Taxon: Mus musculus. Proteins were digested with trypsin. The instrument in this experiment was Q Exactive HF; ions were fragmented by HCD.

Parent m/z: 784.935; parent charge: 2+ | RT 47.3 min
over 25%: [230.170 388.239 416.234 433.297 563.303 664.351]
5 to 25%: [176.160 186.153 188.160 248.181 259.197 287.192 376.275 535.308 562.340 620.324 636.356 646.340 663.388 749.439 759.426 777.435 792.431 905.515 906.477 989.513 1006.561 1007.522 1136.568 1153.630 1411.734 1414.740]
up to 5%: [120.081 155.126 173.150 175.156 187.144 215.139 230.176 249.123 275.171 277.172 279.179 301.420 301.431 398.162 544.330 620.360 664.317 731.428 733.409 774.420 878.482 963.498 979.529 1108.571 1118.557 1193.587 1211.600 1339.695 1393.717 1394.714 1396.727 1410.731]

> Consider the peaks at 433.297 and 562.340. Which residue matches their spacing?
The residue matching the gap of 129.043 is glutamate (E), residue mass 129.043.

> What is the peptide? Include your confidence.
1. (tmt)-GEFTIETEGK(tmt)	0.99

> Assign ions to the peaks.
imm(F) 120.081, internal-TI-CO 187.144, internal-TI 215.139, cleaved tag 230.170, internal-FT 249.123, a1 259.197, b1 287.192, y1 376.275, a2 388.239, b2 416.234, y2 433.297, a3 535.308, y3-H2O 544.330, y3 562.340, b3 563.303, a4 636.356, b4-H2O 646.340, y4 663.388, b4 664.351, a5 749.439, b5-H2O 759.426, y5-H2O 774.420, b5 777.435, y5 792.431, a6 878.482, y6 905.515, b6 906.477, a7 979.529, b7-H2O 989.513, y7 1006.561, b7 1007.522, a8 1108.571, b8-H2O 1118.557, b8 1136.568, y8 1153.630, b9 1193.587

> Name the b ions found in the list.
b1, b2, b3, b4, b5, b6, b7, b8 and b9.

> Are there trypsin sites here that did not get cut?
Zero.

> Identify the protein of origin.
Glycine--tRNA ligase (Gars1, Q9CZD3), residues 528 to 537.